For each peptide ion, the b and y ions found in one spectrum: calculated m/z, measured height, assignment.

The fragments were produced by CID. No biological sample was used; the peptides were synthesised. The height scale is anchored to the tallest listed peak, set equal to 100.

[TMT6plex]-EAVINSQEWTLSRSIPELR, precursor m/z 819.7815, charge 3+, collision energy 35
288.203: 46 "y2"
359.213: 10 "b1"
430.250: 13 "b2"
479.277: 1 "y8²⁺"
514.298: 12 "y4"
529.318: 22 "b3"
586.343: 4 "y10²⁺"
627.382: 4 "y5"
642.402: 15 "b4"
679.383: 19 "y11²⁺"
714.414: 10 "y6"
743.904: 1 "y12²⁺"
756.445: 10 "b5"
807.934: 4 "y13²⁺"
843.477: 4 "b6"
851.450: 6 "y14²⁺"
872.465: 10 "b13²⁺"
908.471: 9 "y15²⁺"
915.981: 13 "b14²⁺"
957.548: 3 "y8"
965.013: 12 "y16²⁺"
971.536: 6 "b7"
972.523: 25 "b15²⁺"
1014.547: 7 "y17²⁺"
1021.049: 3 "b16²⁺"
1050.066: 28 "y18²⁺"
1070.632: 4 "y9"
1085.571: 100 "b17²⁺"
1100.578: 18 "b8"
1142.113: 13 "b18²⁺"
1286.658: 3 "b9"
1387.706: 1 "b10"
1500.790: 1 "b11"

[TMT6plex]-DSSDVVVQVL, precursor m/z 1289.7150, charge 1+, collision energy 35
432.229: 1 "b2"
519.261: 2 "b3"
634.288: 49 "b4"
733.357: 36 "b5"
832.425: 70 "b6"
931.493: 71 "b7"
1059.552: 86 "b8"
1158.620: 100 "b9"

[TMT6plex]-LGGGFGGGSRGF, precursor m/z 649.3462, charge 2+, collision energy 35
223.108: 4 "y2"
343.254: 28 "b1"
379.209: 2 "y3"
400.276: 12 "b2"
449.712: 2 "y10²⁺"
457.297: 11 "b3"
466.241: 3 "y4"
514.319: 24 "b4"
523.262: 8 "y5"
538.296: 100 "b10²⁺"
566.807: 24 "b11²⁺"
580.284: 6 "y6"
637.305: 12 "y7"
661.387: 21 "b5"
718.409: 23 "b6"
775.430: 19 "b7"
784.374: 8 "y8"
832.451: 23 "b8"
841.395: 9 "y9"
898.417: 19 "y10"
919.484: 25 "b9"
955.438: 91 "y11"

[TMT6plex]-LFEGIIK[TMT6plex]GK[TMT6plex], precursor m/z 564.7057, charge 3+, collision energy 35
188.642: 2 "y1²⁺"
343.254: 20 "b1"
376.276: 4 "y1"
395.781: 15 "y3²⁺"
433.297: 24 "y2"
452.323: 22 "y4²⁺"
490.323: 10 "b2"
508.865: 5 "y5²⁺"
537.376: 72 "y6²⁺"
601.897: 25 "y7²⁺"
619.365: 24 "b3"
630.410: 28 "b7²⁺"
658.921: 4 "b8²⁺"
675.431: 100 "y8²⁺"
676.387: 14 "b4"
789.471: 14 "b5"
790.555: 13 "y3"
902.555: 6 "b6"
903.639: 9 "y4"
1073.745: 2 "y6"

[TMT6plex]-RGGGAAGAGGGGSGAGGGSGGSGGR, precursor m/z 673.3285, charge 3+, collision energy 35
250.661: 1 "b3²⁺"
279.172: 2 "b4²⁺"
289.162: 2 "y3"
346.160: 2 "y9²⁺"
350.209: 4 "b6²⁺"
376.194: 4 "y4"
378.719: 10 "b7²⁺"
386.271: 2 "b1"
414.238: 9 "b8²⁺"
433.215: 7 "y5"
438.700: 2 "y12²⁺"
443.293: 9 "b2"
471.259: 15 "b10²⁺"
482.216: 4 "y13²⁺"
490.237: 23 "y6"
499.770: 15 "b11²⁺"
500.314: 3 "b3"
528.281: 22 "b12²⁺"
539.237: 1 "y15²⁺"
557.336: 20 "b4"
567.748: 2 "y16²⁺"
571.797: 31 "b13²⁺"
577.269: 24 "y7"
596.258: 3 "y17²⁺"
600.308: 63 "b14²⁺"
628.373: 8 "b5"
631.777: 2 "y18²⁺"
634.290: 18 "y8"
635.826: 76 "b15²⁺"
660.288: 1 "y19²⁺"
691.312: 35 "y9"
692.848: 15 "b17²⁺"
699.410: 7 "b6"
721.358: 3 "b18²⁺"
731.325: 3 "y21²⁺"
748.333: 100 "y10"
756.431: 4 "b7"
764.874: 17 "b19²⁺"
793.385: 14 "b20²⁺"
816.857: 1 "y24²⁺"
819.370: 29 "y11"
821.896: 6 "b21²⁺"
827.469: 13 "b8"
876.392: 29 "y12"
884.490: 9 "b9"
893.923: 4 "b23²⁺"
922.433: 7 "b24²⁺"
941.511: 8 "b10"
963.424: 10 "y13"
998.533: 7 "b11"
1020.445: 14 "y14"
1055.554: 9 "b12"
1077.467: 7 "y15"
1134.488: 3 "y16"
1142.586: 5 "b13"
1191.510: 7 "y17"
1262.547: 2 "y18"
1327.666: 1 "b16"
1390.605: 1 "y20"

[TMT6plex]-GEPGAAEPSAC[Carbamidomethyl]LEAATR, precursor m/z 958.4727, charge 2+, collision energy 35
287.192: 4 "b1"
416.234: 51 "b2"
418.241: 13 "y4"
513.287: 2 "b3"
547.283: 2 "y5"
570.308: 7 "b4"
641.346: 18 "b5"
660.367: 3 "y6"
712.383: 20 "b6"
750.859: 7 "y15²⁺"
820.398: 5 "y7"
841.425: 69 "b7"
891.435: 4 "y8"
938.478: 1 "b8"
978.467: 3 "y9"
1025.510: 3 "b9"
1075.520: 89 "y10"
1096.547: 6 "b10"
1204.563: 15 "y11"
1256.578: 4 "b11"
1275.600: 18 "y12"
1346.637: 6 "y13"
1369.662: 4 "b12"
1403.658: 4 "y14"
1498.704: 14 "b13"
1500.711: 100 "y15"
1569.742: 4 "b14"
1629.754: 3 "y16"
1640.779: 3 "b15"
1741.826: 5 "b16"

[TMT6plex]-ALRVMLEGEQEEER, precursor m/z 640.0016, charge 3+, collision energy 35
285.700: 8 "b3²⁺"
301.207: 5 "b1"
304.162: 24 "y2"
335.234: 3 "b4²⁺"
345.656: 3 "y5²⁺"
400.754: 6 "b5²⁺"
410.178: 3 "y6²⁺"
414.291: 2 "b2"
433.204: 19 "y3"
438.688: 2 "y7²⁺"
457.296: 9 "b6²⁺"
503.210: 3 "y8²⁺"
521.818: 37 "b7²⁺"
550.328: 7 "b8²⁺"
559.752: 7 "y9²⁺"
562.247: 8 "y4"
570.393: 7 "b3"
614.850: 40 "b9²⁺"
625.272: 24 "y10²⁺"
669.461: 3 "b4"
674.806: 4 "y11²⁺"
678.879: 29 "b10²⁺"
690.305: 14 "y5"
743.400: 63 "b11²⁺"
800.501: 8 "b5"
807.922: 83 "b12²⁺"
809.399: 5 "y13²⁺"
819.348: 5 "y6"
872.443: 100 "b13²⁺"
876.369: 39 "y7"
913.585: 4 "b6"
1005.412: 13 "y8"
1042.628: 6 "b7"
1099.650: 1 "b8"
1118.496: 6 "y9"
1228.692: 4 "b9"
1249.536: 3 "y10"
1348.605: 2 "y11"
1356.751: 3 "b10"

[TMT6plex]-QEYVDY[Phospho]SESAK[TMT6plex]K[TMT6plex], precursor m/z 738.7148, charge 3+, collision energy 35
358.229: 11 "b1"
367.270: 9 "y2²⁺"
376.276: 18 "y1"
402.789: 11 "y3²⁺"
446.305: 31 "y4²⁺"
487.271: 20 "b2"
510.826: 4 "y5²⁺"
650.335: 16 "b3"
675.857: 80 "y7²⁺"
733.534: 7 "y2"
749.403: 9 "b4"
782.905: 13 "y9²⁺"
804.571: 2 "y3"
864.430: 100 "b5"
891.603: 4 "y4"
919.934: 53 "b11²⁺"
928.958: 13 "y11²⁺"
1020.645: 20 "y5"
1107.677: 2 "y6"
1194.492: 2 "b7"
1323.534: 9 "b8"

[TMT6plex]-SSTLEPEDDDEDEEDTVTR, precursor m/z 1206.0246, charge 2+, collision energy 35
404.234: 6 "b2"
476.283: 32 "y4"
505.282: 20 "b3"
591.310: 10 "y5"
618.366: 20 "b4"
720.352: 8 "y6"
747.409: 91 "b5"
844.461: 2 "b6"
849.395: 45 "y7"
964.422: 11 "y8"
973.504: 14 "b7"
1088.531: 42 "b8"
1093.464: 35 "y9"
1208.491: 3 "y10"
1318.585: 28 "b10"
1323.518: 42 "y11"
1438.545: 13 "y12"
1447.627: 6 "b11"
1562.654: 34 "b12"
1567.588: 3 "y13"
1664.641: 100 "y14"
1691.697: 7 "b13"
1793.683: 8 "y15"
1820.740: 5 "b14"
1906.767: 6 "y16"
1935.766: 18 "b15"

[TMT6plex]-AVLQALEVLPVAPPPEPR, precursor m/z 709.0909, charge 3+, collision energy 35
272.172: 9 "y2"
298.164: 2 "y5²⁺"
346.690: 10 "y6²⁺"
382.208: 3 "y7²⁺"
400.276: 1 "b2"
401.214: 2 "y3"
480.269: 39 "y9²⁺"
498.267: 2 "y4"
513.360: 3 "b3"
536.811: 10 "y10²⁺"
586.345: 5 "y11²⁺"
595.320: 7 "y5"
641.418: 5 "b4"
650.867: 5 "y12²⁺"
692.373: 100 "y6"
712.456: 2 "b5"
763.410: 13 "y7"
825.540: 3 "b6"
862.478: 4 "y8"
954.582: 11 "b7"
959.531: 79 "y9"
1053.651: 10 "b8"
1072.615: 3 "y10"
1166.735: 34 "b9"
1362.856: 1 "b11"
1433.893: 10 "b12"

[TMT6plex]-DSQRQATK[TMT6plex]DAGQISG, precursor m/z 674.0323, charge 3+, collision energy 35
345.197: 23 "b1"
358.698: 10 "b4²⁺"
432.229: 3 "b2"
458.246: 7 "b6²⁺"
508.770: 3 "b7²⁺"
532.273: 7 "y6"
560.288: 7 "b3"
652.854: 3 "y11²⁺"
687.399: 7 "b8²⁺"
730.905: 3 "y12²⁺"
744.912: 100 "b9²⁺"
794.934: 10 "y13²⁺"
808.941: 10 "b11²⁺"
838.450: 60 "y14²⁺"
872.971: 50 "b12²⁺"
915.485: 7 "b6"
929.513: 7 "b13²⁺"